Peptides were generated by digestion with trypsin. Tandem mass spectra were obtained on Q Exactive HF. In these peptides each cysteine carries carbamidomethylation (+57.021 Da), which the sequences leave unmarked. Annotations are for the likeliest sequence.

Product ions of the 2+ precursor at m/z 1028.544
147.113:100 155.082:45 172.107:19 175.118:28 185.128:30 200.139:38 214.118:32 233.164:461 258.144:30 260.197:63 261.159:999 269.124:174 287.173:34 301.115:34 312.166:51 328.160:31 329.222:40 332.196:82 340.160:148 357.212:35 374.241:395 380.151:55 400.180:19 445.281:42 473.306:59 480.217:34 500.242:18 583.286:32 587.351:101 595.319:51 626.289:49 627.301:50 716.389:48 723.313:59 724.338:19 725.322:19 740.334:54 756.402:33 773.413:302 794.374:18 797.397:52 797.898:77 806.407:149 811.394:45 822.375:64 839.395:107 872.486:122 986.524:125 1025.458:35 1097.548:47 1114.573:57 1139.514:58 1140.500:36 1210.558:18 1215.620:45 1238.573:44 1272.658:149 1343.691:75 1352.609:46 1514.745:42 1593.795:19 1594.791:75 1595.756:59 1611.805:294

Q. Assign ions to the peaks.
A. y1 +K (147.11), y2 +I (260.20), y4 +VN (473.31), y5 +N (587.35), y6 +E (716.39), y7 +G (773.41), y8 +V (872.49), y9 +N (986.52), y10 +Q (1114.57), y11 +T (1215.62), y12 +G (1272.66), y13 +A (1343.69), y15 +GN (1514.75), y16 +P (1611.81), y16++ (806.41), b2 +LF (261.16), b3 +I (374.24), b4 +A (445.28), y3-NH3 (357.21), y10-NH3 (1097.55), y16-H2O (1593.80), y16-NH3 (1594.79), y16-H2O++ (797.40), y16-NH3++ (797.90), a2 (233.16), int PG (155.08), int IA (185.13), int NV (214.12), int PGN (269.12), int GEN (301.12), int NVN (328.16), int FIA (332.20), int APGN (340.16), int NVGE (400.18)

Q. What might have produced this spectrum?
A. LFIAPGNAGTQNVGENVNIK
Est. probability: 0.99

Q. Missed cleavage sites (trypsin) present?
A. Zero missed sites.

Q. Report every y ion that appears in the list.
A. y1, y2, y4, y5, y6, y7, y8, y9, y10, y11, y12, y13, y15 and y16.

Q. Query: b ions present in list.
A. b2, b3 and b4.

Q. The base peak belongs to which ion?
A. m/z 261.159: b2, the first 2 residues (LF), charge 1+.